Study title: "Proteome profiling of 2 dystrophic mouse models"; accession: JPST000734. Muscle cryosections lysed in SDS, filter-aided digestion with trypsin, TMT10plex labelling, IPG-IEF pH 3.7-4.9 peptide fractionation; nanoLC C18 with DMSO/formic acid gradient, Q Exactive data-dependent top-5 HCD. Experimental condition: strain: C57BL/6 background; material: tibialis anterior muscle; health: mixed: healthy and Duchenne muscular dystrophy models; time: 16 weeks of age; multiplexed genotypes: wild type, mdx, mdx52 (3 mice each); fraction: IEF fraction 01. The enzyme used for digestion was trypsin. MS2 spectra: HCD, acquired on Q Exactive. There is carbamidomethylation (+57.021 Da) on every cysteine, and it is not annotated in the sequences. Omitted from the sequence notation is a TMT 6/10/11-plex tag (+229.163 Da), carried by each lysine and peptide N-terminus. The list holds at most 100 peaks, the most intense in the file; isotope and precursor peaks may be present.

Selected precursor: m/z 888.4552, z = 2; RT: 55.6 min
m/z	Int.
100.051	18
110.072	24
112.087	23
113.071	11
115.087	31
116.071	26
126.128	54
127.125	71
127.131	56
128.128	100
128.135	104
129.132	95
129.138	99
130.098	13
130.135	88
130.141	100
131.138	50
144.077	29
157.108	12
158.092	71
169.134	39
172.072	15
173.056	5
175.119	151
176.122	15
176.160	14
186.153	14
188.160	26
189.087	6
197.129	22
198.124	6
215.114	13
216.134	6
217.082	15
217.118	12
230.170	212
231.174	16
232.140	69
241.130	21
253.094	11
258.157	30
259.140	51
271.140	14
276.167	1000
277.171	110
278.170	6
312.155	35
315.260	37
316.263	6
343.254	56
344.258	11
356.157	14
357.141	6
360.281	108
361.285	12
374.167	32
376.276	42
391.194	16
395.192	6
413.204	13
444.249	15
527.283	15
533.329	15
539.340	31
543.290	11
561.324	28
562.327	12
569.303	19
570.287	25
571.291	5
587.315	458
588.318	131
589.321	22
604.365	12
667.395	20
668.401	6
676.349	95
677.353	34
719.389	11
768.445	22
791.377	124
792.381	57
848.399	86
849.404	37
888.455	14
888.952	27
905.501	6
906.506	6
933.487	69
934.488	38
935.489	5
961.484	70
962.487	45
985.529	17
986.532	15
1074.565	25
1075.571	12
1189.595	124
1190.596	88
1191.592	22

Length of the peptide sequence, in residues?
The peptide has 13 residues.

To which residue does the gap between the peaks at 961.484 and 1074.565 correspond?
The spacing of 113.081 matches leucine or isoleucine (L/I), whose residue mass is 113.084.

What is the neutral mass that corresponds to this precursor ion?
1774.896 Da, calculated as (m/z − 1.00728) × 2.

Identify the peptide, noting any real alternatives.
LW(+31.99)DDGIIDPVDTR
Confidence: very likely, 90%

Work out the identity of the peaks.
m/z 175.119: y1
m/z 276.167: y2
m/z 391.194: y3
m/z 587.315: y5
m/z 985.529: y9
m/z 343.254: b1
m/z 561.324: b2
m/z 676.349: b3
m/z 791.377: b4
m/z 848.399: b5
m/z 961.484: b6
m/z 1074.565: b7
m/z 1189.595: b8
m/z 157.108: y1-H2O
m/z 158.092: y1-NH3
m/z 258.157: y2-H2O
m/z 259.140: y2-NH3
m/z 374.167: y3-NH3
m/z 569.303: y5-H2O
m/z 570.287: y5-NH3
m/z 315.260: a1
m/z 533.329: a2
m/z 933.487: a6
m/z 888.455: precursor++
m/z 169.134: PV-CO internal
m/z 173.056: DG internal
m/z 189.087: DT-CO internal
m/z 197.129: PV internal
m/z 217.082: DT internal
m/z 312.155: DPV internal
m/z 413.204: PVDT internal
m/z 112.087: imm(R-NH3)
m/z 230.170: cleaved tag
m/z 126.128: reporter ion
m/z 127.125: reporter ion
m/z 127.131: reporter ion
m/z 128.128: reporter ion
m/z 128.135: reporter ion
m/z 129.132: reporter ion
m/z 129.138: reporter ion
m/z 130.135: reporter ion
m/z 130.141: reporter ion
m/z 131.138: reporter ion
m/z 176.122: y1 isotope
m/z 231.174: cleaved tag isotope
m/z 277.171: y2 isotope
m/z 316.263: a1 isotope
m/z 344.258: b1 isotope
m/z 562.327: b2 isotope
m/z 571.291: y5-NH3 isotope
m/z 588.318: y5 isotope
m/z 589.321: y5 2nd isotope
m/z 677.353: b3 isotope
m/z 792.381: b4 isotope
m/z 849.404: b5 isotope
m/z 888.952: precursor++ isotope
m/z 934.488: a6 isotope
m/z 935.489: a6 2nd isotope
m/z 962.487: b6 isotope
m/z 986.532: y9 isotope
m/z 1075.571: b7 isotope
m/z 1190.596: b8 isotope
m/z 1191.592: b8 2nd isotope

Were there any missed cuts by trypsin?
None were missed.

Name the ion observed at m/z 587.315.
Assignment for m/z 587.315: y5, i.e. the last 5 residues (PVDTR), charge 1+.

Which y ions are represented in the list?
y1, y2, y3, y5 and y9.

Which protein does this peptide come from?
Methylcrotonoyl-CoA carboxylase beta chain, mitochondrial (Mccc2, Q3ULD5), residues 526 to 538.